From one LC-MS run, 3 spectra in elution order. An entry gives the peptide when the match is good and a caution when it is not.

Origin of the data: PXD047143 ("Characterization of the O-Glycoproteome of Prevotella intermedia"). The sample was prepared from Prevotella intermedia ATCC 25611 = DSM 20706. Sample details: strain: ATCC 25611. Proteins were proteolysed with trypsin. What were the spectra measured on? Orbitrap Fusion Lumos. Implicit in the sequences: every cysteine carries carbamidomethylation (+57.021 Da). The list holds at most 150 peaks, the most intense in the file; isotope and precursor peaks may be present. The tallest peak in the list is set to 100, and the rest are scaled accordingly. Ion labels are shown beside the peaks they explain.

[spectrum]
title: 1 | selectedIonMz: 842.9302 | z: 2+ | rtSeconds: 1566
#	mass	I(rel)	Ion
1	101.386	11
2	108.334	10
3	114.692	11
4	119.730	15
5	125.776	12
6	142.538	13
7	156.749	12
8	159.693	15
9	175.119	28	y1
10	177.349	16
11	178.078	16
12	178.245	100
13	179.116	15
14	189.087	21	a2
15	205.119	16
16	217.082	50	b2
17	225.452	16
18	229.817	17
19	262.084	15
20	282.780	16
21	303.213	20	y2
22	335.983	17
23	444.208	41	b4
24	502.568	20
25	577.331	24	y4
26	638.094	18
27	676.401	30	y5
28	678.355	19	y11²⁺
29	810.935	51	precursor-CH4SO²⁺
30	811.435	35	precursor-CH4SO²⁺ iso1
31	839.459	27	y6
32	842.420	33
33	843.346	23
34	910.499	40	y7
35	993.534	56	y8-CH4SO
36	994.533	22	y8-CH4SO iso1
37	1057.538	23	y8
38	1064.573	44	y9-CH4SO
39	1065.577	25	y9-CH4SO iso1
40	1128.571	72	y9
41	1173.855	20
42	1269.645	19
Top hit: SELNLAM(+15.99)AYVHHKR
Certainty: 0.99
Lower-ranked matches: -
Elemental formula: C73H117N23O21S

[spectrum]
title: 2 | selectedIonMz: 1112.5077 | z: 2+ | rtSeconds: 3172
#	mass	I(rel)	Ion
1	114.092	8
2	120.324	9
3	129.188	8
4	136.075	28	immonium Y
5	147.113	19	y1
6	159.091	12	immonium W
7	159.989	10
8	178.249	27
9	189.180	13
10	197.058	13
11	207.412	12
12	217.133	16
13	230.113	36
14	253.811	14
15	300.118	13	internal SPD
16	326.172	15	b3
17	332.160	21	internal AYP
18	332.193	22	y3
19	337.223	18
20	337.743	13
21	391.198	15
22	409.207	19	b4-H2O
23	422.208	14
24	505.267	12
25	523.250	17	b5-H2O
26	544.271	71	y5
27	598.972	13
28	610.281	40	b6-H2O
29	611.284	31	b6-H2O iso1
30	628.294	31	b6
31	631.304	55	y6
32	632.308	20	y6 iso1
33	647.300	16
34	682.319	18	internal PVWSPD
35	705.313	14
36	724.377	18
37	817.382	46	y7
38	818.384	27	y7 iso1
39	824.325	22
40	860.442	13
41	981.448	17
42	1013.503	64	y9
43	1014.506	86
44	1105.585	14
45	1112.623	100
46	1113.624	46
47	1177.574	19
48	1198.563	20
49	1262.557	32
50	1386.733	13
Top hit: (-17.03)-QLTTNSAYDAYPVWSPDGQK
Certainty: 0.90
Lower-ranked matches: -
Elemental formula: C100H142N24O34

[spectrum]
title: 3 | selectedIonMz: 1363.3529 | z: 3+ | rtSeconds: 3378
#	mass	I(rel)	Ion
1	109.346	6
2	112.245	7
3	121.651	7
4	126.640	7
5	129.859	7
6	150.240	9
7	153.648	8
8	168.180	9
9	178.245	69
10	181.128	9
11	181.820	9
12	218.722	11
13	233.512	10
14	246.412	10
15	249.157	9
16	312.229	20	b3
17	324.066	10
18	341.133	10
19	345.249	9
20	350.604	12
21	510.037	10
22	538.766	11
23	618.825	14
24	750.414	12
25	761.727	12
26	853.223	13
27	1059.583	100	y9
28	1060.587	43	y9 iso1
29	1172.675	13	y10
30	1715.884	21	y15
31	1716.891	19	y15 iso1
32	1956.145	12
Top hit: VVILGQDPYHEQGQAM(+15.99)GLSFSVPEGIM(+15.99)LPPSLQNIYK
Certainty: 0.60
Lower-ranked matches: anything else - 0.40